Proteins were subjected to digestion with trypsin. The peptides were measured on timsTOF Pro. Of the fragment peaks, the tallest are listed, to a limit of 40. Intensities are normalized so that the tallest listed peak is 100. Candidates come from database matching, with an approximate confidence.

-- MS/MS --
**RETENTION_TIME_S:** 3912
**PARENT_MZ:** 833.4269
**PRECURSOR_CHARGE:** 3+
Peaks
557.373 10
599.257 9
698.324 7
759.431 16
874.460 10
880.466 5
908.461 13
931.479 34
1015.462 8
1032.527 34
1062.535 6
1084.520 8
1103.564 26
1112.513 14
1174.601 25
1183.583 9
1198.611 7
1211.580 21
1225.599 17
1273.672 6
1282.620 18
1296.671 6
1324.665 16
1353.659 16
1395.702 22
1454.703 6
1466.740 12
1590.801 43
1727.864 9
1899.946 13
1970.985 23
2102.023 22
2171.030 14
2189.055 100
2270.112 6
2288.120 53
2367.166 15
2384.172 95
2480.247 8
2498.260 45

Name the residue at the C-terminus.
It is arginine (R).

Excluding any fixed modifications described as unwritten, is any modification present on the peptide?
No, none to report.

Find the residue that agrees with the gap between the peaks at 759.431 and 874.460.
Delta = 115.029; match: aspartate (D) (residue mass 115.027).

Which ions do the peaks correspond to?
557.373: y5; 759.431: y7; 874.460: y8; 880.466: a9; 908.461: b9; 931.479: y9; 1032.527: y10; 1062.535: b11; 1103.564: y11; 1174.601: y12; 1225.599: b12; 1273.672: y13; 1296.671: a13; 1324.665: b13; 1395.702: b14; 1466.740: b15; 1590.801: y16; 1727.864: y17; 1899.946: y19; 1970.985: y20; 2102.023: y21; 2171.030: y22-H2O; 2189.055: y22; 2270.112: y23-H2O; 2288.120: y23; 2367.166: y24-H2O; 2498.260: precursor

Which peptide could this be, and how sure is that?
- IPVSMATAHPGYVAATGDSDVAVLR (near certain, 99%)

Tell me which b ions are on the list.
b9, b11, b12, b13, b14 and b15.

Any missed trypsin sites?
There are none.

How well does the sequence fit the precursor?
The m/z calculates to 833.4284, so the error is -1.9 ppm.

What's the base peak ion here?
The signal at m/z 2189.055 is annotated y22: the last 22 residues (SMATAHPGYVAATGDSDVAVLR), charge 1+.